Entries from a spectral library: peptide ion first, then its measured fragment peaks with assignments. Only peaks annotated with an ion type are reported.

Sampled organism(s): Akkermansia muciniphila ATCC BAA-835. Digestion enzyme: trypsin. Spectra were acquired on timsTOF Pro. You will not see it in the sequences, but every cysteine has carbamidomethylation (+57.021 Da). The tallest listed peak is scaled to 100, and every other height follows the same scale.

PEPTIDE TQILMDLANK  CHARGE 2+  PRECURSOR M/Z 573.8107
261.154 19 y2
343.197 56 b3
360.160 15 internal-LMD
428.247 8 y4-NH3
439.251 9 b4-NH3
445.282 12 y4
473.238 8 internal-ILMD
560.302 39 y5
587.317 8 b5
691.340 68 y6
804.424 72 y7
917.509 100 y8
Confidence: almost certain

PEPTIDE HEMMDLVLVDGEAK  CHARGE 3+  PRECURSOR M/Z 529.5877
213.160 3 internal-LV
218.152 3 y2
267.109 6 b2
302.099 6 internal-DGE
347.189 4 y3
378.116 3 internal-MMD
385.204 2 internal-LVDG
398.147 11 b3
404.213 10 y4
428.688 2 b7²⁺
501.224 3 y5-H2O
507.152 2 internal-EMMD
519.238 56 y5
600.295 4 y6-H2O
618.307 100 y6
626.203 4 b5-H2O
644.212 74 b5
713.385 4 y7-H2O
729.302 16 a6
731.389 93 y7
739.290 5 b6-H2O
757.298 83 b6
828.377 11 a7
830.460 12 y8
856.362 35 b7
Confidence: almost certain

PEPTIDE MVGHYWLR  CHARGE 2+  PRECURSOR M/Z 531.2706
203.123 6 a2
288.203 1 y2
358.153 3 internal-GHY
397.201 7 a4
425.197 4 b4
463.234 2 internal-YWL
465.750 16 y7²⁺
474.280 21 y3
522.266 2 prec-H2O²⁺
544.231 2 internal-GHYW
588.265 1 b5
620.319 1 y4-NH3
637.344 69 y4
774.330 2 b6
774.407 34 y5
814.391 8 y6-NH3
831.423 97 y6
887.424 1 b7
930.493 30 y7
1061.532 100 prec
Confidence: almost certain

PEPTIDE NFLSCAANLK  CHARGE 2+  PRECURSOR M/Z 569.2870
234.125 22 a2
245.092 2 b2-NH3
260.199 3 y2
262.119 10 b2
357.191 2 b3-H2O
357.219 3 y3-NH3
358.177 4 b3-NH3
374.238 10 y3
375.202 20 b3
382.193 2 y7²⁺
417.155 4 internal-CAAN
428.248 2 y4-NH3
432.193 1 internal-LSCA
445.273 8 y4
499.285 2 y5-NH3
516.313 13 y5
676.342 31 y6
746.358 1 y7-NH3
763.374 100 y7
859.426 2 y8-NH3
876.457 55 y8
1023.531 1 y9
Confidence: almost certain

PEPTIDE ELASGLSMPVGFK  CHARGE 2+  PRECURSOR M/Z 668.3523
215.139 19 a2
243.134 9 b2
294.183 3 y2
296.161 11 b3-H2O
314.170 19 b3
351.202 16 y3
383.190 7 b4-H2O
401.202 10 b4
430.225 3 a5
440.213 11 b5-H2O
450.271 4 y4
458.227 11 b5
538.283 7 y11-H2O²⁺
543.316 4 a6
547.323 88 y5
553.295 12 b6-H2O
571.306 13 b6
640.327 12 b7-H2O
658.341 8 b7
678.360 42 y6
747.387 4 y7-H2O
765.392 100 y7
771.373 4 b8-H2O
789.383 3 b8
878.474 23 y8
935.497 43 y9
1022.531 57 y10
1093.568 42 y11
1335.697 6 prec
Confidence: almost certain